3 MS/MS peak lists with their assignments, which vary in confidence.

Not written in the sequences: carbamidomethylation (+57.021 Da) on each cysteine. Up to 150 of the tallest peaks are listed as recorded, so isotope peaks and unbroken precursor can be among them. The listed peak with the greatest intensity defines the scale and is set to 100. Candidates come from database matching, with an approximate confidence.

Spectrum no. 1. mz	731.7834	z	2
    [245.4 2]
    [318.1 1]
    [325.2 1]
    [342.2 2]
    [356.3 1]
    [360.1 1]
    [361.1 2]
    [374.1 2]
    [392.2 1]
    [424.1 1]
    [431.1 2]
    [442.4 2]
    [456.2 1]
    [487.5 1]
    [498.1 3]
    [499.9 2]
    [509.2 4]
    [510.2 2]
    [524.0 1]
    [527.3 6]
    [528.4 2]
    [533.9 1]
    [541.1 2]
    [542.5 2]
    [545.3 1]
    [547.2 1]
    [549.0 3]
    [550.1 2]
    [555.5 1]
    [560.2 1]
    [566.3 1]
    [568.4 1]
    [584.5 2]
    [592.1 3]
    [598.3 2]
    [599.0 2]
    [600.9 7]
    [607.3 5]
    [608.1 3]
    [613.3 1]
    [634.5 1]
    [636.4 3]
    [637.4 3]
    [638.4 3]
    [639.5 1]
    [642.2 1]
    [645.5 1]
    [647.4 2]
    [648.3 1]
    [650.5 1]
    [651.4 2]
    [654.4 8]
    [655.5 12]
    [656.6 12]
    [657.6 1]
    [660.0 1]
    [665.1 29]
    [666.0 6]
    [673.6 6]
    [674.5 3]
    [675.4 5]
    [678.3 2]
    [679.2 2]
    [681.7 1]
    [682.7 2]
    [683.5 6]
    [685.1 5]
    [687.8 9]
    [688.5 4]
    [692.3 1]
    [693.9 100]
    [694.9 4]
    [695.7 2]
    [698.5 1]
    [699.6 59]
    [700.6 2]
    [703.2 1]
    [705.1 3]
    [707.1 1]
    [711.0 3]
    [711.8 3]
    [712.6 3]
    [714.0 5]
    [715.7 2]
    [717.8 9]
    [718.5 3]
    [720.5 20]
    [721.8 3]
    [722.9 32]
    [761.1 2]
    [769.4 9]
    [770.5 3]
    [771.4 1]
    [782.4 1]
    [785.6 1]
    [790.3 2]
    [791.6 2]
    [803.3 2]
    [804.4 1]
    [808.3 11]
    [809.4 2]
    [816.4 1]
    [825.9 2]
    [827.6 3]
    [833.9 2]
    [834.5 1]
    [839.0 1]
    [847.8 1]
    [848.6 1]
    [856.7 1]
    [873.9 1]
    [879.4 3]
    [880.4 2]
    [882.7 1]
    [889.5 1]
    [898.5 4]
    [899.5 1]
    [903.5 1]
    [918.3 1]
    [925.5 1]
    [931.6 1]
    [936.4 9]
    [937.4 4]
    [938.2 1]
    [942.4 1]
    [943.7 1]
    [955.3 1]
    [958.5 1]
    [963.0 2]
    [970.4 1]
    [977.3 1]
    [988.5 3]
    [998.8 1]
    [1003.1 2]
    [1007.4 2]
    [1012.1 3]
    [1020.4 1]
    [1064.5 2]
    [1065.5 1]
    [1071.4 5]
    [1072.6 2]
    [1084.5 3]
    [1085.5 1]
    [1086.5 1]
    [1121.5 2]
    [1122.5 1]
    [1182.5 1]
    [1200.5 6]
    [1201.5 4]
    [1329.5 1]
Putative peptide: [Formyl]-KGQGGAGAGDDEEED 80%
Labelled peaks: p-H2O^2 = 722.9, b14^2 = 665.1, b8 = 655.5, y7 = 808.3, y9 = 936.4, b13 = 1200.5, b6 = 527.3, b12 = 1071.4, b13+i = 1201.5, b6-H2O = 509.2, y9+i = 937.4, b8-H2O = 637.4, y5 = 636.4, y8 = 879.4, y10 = 1007.4, y7-H2O = 790.3, b3 = 342.2, y12 = 1121.5, b6-H2O+i = 510.2, b12+i = 1072.6, b6+i = 528.4, y12+i = 1122.5

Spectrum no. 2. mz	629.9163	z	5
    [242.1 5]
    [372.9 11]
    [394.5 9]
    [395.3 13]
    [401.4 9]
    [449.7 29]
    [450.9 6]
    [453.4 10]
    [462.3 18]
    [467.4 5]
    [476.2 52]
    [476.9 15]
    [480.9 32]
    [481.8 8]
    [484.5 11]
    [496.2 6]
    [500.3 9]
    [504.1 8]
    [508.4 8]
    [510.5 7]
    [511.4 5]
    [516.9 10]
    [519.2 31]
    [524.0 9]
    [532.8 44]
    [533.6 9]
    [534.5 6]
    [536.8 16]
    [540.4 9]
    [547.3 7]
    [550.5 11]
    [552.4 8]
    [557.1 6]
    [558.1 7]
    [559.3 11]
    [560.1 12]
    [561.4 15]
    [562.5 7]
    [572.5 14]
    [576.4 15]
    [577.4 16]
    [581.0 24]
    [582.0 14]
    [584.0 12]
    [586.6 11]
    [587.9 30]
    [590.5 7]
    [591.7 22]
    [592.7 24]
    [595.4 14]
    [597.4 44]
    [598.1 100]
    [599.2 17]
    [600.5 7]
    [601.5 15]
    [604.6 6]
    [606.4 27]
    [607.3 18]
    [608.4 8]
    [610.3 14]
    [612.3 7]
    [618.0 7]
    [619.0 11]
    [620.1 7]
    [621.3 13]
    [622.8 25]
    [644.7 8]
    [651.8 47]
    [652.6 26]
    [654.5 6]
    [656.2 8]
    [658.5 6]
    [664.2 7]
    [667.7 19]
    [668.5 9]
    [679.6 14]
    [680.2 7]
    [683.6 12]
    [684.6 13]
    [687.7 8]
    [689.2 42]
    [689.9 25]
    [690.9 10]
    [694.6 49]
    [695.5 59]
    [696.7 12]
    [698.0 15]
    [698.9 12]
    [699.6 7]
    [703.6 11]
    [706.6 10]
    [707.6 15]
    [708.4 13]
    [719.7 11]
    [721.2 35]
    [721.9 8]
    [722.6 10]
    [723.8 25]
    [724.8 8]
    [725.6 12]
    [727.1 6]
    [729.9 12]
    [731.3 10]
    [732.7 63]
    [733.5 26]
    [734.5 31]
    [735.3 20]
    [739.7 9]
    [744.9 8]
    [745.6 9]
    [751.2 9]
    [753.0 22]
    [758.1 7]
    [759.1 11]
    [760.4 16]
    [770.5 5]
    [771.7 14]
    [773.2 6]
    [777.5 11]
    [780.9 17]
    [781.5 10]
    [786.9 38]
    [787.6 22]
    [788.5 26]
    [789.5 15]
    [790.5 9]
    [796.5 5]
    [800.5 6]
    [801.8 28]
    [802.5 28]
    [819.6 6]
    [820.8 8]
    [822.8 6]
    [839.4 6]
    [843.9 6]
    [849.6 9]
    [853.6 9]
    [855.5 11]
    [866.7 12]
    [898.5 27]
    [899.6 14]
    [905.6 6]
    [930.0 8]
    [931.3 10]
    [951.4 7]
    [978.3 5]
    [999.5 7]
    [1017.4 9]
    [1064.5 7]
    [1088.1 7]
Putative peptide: [Formyl]-ALSDHHVYLEGTLLKPNMVTPGHACTQK 60%
Labelled peaks: y20^3 = 732.7, y18^3 = 651.8, b9^2 = 532.8, b10^2 = 597.4, y21^3 = 786.9, y13^2 = 721.2, y8 = 898.5, b7 = 788.5, y8+i = 899.6, b15^2 = 853.6, b5 = 552.4, b8 = 951.4, y9 = 999.5, b9 = 1064.5, b7-H2O = 770.5

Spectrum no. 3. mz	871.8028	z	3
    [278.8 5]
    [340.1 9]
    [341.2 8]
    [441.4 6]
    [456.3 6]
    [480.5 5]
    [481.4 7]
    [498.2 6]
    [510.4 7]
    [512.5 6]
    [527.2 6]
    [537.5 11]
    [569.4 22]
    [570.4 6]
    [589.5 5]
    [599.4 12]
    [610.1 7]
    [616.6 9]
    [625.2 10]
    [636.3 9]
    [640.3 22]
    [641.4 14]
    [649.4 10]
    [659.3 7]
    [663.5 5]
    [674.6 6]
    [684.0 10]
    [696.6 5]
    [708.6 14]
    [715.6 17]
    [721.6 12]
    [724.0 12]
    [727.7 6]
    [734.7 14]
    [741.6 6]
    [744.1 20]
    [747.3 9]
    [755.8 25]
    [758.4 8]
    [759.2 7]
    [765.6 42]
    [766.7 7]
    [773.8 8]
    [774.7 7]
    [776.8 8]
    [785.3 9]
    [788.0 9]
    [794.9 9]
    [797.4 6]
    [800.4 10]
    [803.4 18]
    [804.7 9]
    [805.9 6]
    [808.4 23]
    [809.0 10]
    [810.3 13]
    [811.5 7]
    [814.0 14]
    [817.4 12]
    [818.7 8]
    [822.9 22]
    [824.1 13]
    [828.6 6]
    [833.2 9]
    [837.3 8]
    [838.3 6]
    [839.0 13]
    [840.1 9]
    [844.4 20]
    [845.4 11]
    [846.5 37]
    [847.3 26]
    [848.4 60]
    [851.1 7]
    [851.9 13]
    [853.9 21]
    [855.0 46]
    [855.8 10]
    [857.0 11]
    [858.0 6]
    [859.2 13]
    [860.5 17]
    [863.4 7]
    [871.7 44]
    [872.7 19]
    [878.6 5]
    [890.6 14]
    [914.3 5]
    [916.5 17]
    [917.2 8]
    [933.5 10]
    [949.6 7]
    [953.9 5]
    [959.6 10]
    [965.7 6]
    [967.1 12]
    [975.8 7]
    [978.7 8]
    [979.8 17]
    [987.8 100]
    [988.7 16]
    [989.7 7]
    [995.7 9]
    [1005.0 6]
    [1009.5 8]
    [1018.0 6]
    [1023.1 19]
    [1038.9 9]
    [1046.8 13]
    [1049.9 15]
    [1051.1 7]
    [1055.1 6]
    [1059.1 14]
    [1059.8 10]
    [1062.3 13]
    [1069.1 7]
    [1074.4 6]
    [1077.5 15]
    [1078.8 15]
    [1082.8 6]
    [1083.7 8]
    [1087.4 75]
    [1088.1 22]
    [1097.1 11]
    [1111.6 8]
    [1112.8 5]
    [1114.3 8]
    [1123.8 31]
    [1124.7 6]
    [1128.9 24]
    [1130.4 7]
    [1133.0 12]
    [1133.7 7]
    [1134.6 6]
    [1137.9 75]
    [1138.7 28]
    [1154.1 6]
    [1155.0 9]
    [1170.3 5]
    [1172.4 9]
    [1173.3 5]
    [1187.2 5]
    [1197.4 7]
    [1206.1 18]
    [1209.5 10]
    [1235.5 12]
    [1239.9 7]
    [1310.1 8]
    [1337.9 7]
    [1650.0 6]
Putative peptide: [Formyl]-VLVTGAAGQIAYSLLYSIGNGSVFGK 40%
Labelled peaks: y19^2 = 987.8, y23^2 = 1137.9, y22^2 = 1087.4, y8 = 765.6, y11 or y23-H2O^2 = 1128.9, b6 = 569.4, y20^2 = 1023.1, y15^2 = 803.4, b24^2 = 1206.1, y7 = 708.6, b15-H2O^2 = 734.7, y14^2 = 721.6, y5 = 537.5, y8+i = 766.7, b6+i = 570.4, y10 = 965.7, b22^2 = 1082.8, b4 = 441.4, b5-H2O = 480.5, y9 = 878.6, b19^2 = 953.9, y24^2 = 1187.2

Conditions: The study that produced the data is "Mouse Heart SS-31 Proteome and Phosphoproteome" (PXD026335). The sample originates from Mus musculus. Recorded for this sample: material: heart; extract: phosphopeptide enrichment (Fe-IMAC); method: LTQ Orbitrap Velos, CID ion trap MS/MS. Cleavage enzyme: trypsin. The fragmentation method was CID. Fragments were measured at unit resolution, so match them within 0.5 m/z.